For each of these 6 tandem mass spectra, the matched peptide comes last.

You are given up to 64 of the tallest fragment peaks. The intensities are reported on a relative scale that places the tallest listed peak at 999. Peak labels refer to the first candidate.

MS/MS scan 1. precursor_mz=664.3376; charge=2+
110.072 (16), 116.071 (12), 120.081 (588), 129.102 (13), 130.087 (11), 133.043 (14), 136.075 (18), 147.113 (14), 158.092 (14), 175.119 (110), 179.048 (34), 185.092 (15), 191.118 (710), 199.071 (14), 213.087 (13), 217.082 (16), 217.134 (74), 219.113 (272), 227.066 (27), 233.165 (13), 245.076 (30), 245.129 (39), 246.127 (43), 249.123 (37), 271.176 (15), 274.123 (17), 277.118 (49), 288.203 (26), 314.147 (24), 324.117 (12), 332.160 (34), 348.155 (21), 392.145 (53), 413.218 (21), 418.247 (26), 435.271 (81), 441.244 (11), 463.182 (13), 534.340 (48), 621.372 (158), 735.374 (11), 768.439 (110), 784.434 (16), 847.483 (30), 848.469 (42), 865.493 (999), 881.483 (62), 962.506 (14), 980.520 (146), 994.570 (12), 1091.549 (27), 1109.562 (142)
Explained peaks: [(175.119, "y1 +R"), (288.203, "y2 +L"), (435.271, "y3 +F"), (534.340, "y4 +V"), (621.372, "y5 +S"), (768.439, "y6 +F"), (865.493, "y7 +P"), (980.520, "y8 +D"), (1109.562, "y9 +E"), (219.113, "b2 +AF"), (348.155, "b3 +E"), (463.182, "b4 +D"), (158.092, "y1-NH3"), (271.176, "y2-NH3"), (418.247, "y3-NH3"), (847.483, "y7-H2O"), (848.469, "y7-NH3"), (962.506, "y8-H2O"), (1091.549, "y9-H2O"), (191.118, "a2"), (185.092, "DP-CO internal"), (213.087, "DP internal"), (217.082, "ED-CO internal"), (217.134, "PF-CO internal"), (227.066, "ED-H2O internal"), (245.076, "ED internal"), (245.129, "PF internal"), (249.123, "FE-CO internal"), (277.118, "FE internal"), (314.147, "PFS-H2O internal"), (332.160, "PFS internal"), (392.145, "FED internal"), (120.081, "imm. F")]
First choice: AFEDPFSVFLR 0.99
Mods: none
Calculated monoisotopic mass: 1326.6608 Da
Precursor mass error: -0.1 ppm
Intensity explained: 92%

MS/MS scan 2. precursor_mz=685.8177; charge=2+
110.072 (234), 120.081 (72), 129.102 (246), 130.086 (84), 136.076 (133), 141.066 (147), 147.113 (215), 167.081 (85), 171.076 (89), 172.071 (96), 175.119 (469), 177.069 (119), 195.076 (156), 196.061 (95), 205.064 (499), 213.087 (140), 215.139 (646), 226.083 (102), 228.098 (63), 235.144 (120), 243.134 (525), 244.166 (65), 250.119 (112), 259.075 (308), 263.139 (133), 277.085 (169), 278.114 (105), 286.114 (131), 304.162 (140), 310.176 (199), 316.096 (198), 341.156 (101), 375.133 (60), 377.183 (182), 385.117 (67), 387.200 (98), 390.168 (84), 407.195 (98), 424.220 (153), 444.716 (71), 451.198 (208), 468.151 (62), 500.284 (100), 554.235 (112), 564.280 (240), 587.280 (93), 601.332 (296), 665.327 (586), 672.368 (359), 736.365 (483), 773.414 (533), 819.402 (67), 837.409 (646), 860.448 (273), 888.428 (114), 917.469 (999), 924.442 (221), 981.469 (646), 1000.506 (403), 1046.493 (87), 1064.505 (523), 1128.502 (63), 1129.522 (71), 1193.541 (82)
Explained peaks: [(175.119, "y1 +R"), (304.162, "y2 +E"), (451.198, "y3 +M[Oxidation]"), (564.280, "y4 +L"), (665.327, "y5 +T"), (736.365, "y6 +A"), (837.409, "y7 +T"), (924.442, "y8 +S"), (981.469, "y9 +G"), (1128.502, "y10 +M[Oxidation]"), (243.134, "b2 +IE"), (390.168, "b3 +M[Oxidation]"), (387.200, "y3-CH4SO"), (500.284, "y4-CH4SO"), (601.332, "y5-CH4SO"), (672.368, "y6-CH4SO"), (773.414, "y7-CH4SO"), (819.402, "y7-H2O"), (860.448, "y8-CH4SO"), (917.469, "y9-CH4SO"), (1064.505, "y10-CH4SO"), (1193.541, "y11-CH4SO"), (215.139, "a2")]
First choice: IEM[Oxidation]GSTATLM[Oxidation]ER 0.99
Mods: oxidation on M3 and oxidation on M10
Calculated monoisotopic mass: 1369.6218 Da
Precursor mass error: -0.7 ppm
Intensity explained: 59%

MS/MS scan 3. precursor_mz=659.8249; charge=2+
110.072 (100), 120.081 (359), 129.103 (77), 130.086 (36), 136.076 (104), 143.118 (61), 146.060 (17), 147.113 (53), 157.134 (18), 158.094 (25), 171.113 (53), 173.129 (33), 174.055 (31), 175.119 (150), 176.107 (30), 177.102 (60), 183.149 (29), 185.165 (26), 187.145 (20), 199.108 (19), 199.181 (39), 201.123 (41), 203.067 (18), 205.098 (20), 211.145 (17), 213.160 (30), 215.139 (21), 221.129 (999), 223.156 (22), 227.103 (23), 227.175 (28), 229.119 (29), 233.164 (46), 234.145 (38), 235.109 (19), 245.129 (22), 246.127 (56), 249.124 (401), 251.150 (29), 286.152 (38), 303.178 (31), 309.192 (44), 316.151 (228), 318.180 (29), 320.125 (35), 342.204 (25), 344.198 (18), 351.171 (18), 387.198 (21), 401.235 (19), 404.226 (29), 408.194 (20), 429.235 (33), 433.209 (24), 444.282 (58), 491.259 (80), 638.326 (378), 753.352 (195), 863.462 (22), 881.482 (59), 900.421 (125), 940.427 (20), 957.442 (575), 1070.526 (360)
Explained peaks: [(175.119, "y1 +R"), (303.178, "y2 +Q"), (404.226, "y3 +T"), (491.259, "y4 +S"), (638.326, "y5 +F"), (753.352, "y6 +D"), (900.421, "y7 +F"), (957.442, "y8 +G"), (1070.526, "y9 +L"), (249.124, "b2 +TF"), (158.094, "y1-NH3"), (286.152, "y2-NH3"), (387.198, "y3-NH3"), (344.198, "b3-H2O"), (221.129, "a2"), (143.118, "LG-CO internal"), (171.113, "LG internal"), (177.102, "GF-CO internal"), (205.098, "GF internal"), (235.109, "FS internal"), (318.180, "FLG internal"), (320.125, "GFD internal"), (433.209, "LGFD internal"), (120.081, "imm. F")]
First choice: TFLGFDFSTQR 0.99
Mods: none
Calculated monoisotopic mass: 1317.6354 Da
Precursor mass error: -0.1 ppm
Intensity explained: 72%

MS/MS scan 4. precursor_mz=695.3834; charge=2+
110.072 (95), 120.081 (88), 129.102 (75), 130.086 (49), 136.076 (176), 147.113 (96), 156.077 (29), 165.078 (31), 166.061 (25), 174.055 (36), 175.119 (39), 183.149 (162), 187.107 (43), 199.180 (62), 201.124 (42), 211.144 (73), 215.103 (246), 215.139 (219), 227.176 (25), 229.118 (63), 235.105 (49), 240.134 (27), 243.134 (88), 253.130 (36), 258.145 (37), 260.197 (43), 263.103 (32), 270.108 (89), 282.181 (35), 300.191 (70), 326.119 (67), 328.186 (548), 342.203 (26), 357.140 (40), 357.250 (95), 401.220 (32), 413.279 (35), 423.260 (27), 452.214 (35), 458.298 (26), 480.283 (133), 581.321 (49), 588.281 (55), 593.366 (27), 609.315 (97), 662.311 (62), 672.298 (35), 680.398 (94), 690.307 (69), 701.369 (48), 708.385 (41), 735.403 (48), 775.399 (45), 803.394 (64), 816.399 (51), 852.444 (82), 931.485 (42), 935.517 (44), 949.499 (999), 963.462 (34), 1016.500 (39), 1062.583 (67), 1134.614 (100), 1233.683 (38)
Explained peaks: [(147.113, "y1 +K"), (260.197, "y2 +L"), (423.260, "y3 +Y"), (480.283, "y4 +G"), (593.366, "y5 +I"), (680.398, "y6 +S"), (852.444, "y8 +GD"), (949.499, "y9 +P"), (1062.583, "y10 +L"), (215.103, "b2 +VD"), (328.186, "b3 +L"), (129.102, "y1-H2O"), (130.086, "y1-NH3"), (931.485, "y9-H2O"), (187.107, "a2"), (300.191, "a3"), (183.149, "LP-CO internal"), (199.180, "LL-CO internal"), (201.124, "SI internal"), (211.144, "LP internal"), (227.176, "LL internal"), (229.118, "DL internal"), (240.134, "SIG-H2O internal"), (258.145, "SIG internal"), (270.108, "PGD internal"), (342.203, "DLL internal"), (357.140, "PGDS internal"), (136.076, "imm. Y")]
First choice: VDLLPGDSIGYLK 0.99
Mods: none
Calculated monoisotopic mass: 1388.7551 Da
Precursor mass error: -2.1 ppm
Intensity explained: 63%

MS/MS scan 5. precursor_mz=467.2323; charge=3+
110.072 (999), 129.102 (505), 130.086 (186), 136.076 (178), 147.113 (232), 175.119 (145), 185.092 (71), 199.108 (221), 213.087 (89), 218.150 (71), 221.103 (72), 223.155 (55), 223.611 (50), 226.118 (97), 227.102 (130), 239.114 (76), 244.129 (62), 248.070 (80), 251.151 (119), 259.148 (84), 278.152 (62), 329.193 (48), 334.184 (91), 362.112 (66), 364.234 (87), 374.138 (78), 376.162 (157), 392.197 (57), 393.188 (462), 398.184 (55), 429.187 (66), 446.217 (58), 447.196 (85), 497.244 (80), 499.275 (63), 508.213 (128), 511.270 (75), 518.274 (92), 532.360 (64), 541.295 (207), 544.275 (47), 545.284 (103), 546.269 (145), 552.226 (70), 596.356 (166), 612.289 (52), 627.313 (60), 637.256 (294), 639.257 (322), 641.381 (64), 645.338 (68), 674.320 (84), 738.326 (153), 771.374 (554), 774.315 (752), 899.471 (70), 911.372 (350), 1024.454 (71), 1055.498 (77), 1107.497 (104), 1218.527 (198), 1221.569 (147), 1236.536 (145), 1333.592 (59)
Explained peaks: [(147.113, "y1 +K"), (278.152, "y2 +M"), (392.197, "y3 +N"), (552.226, "y4 +C[Carbamidomethyl]"), (639.257, "y5 +S"), (738.326, "y6 +V"), (226.118, "b2 +QP"), (129.102, "y1-H2O"), (130.086, "y1-NH3"), (627.313, "y11-H2O++"), (446.217, "b4-H2O"), (447.196, "b4-NH3"), (223.611, "b4-H2O++"), (545.284, "b5-H2O"), (546.269, "b5-NH3"), (645.338, "b6-NH3"), (1236.536, "b11-NH3"), (362.112, "SC[Carbamidomethyl]N internal"), (110.072, "imm. H")]
First choice: QPHTVVVSC[Carbamidomethyl]NMK 0.99
Mods: carbamidomethylation on C9
Calculated monoisotopic mass: 1398.6748 Da
Precursor mass error: +0.2 ppm
Intensity explained: 35%
Source protein: Developmentally-regulated GTP-binding protein 2 (LOC118264348, A0A2H1VPR7)

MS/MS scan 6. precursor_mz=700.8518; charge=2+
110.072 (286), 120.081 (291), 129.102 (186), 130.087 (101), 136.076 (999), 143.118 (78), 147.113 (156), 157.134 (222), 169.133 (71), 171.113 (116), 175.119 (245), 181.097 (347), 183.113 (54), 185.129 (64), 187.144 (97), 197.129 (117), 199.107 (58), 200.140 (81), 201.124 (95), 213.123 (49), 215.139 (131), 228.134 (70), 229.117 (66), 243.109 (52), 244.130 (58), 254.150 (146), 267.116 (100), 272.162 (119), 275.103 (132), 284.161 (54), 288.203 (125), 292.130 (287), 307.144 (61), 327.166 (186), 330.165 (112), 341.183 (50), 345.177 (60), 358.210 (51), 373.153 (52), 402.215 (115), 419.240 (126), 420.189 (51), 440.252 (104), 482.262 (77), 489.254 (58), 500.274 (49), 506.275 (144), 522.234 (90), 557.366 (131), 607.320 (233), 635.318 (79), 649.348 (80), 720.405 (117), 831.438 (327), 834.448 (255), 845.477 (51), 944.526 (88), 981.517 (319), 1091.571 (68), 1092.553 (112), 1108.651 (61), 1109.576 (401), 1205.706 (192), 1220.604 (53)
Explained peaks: [(175.119, "y1 +R"), (419.240, "y3 +PF"), (506.275, "y4 +S"), (607.320, "y5 +T"), (720.405, "y6 +L"), (834.448, "y7 +N"), (981.517, "y8 +F"), (1109.576, "y9 +Q"), (292.130, "b2 +YQ"), (420.189, "b3 +Q"), (402.215, "y3-NH3"), (482.262, "y8-H2O++"), (1091.571, "y9-H2O"), (1092.553, "y9-NH3"), (1220.604, "y10-NH3"), (275.103, "b2-NH3"), (187.144, "LT-CO internal"), (197.129, "LT-H2O internal"), (200.140, "NL-CO internal"), (215.139, "LT internal"), (228.134, "NL internal"), (120.081, "imm. F"), (136.076, "imm. Y")]
First choice: YQQFNLTSPFR 0.99
Mods: none
Calculated monoisotopic mass: 1399.6884 Da
Precursor mass error: +0.4 ppm
Intensity explained: 50%

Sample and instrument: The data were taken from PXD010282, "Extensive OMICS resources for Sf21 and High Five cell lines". Organisms in this study: Spodoptera frugiperda and Trichoplusia ni. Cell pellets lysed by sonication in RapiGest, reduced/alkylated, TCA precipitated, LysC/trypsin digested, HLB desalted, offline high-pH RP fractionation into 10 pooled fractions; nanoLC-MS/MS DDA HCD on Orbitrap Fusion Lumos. Digest: trypsin. Fragment peaks have been charge-reduced to 1+ wherever their charge could be determined.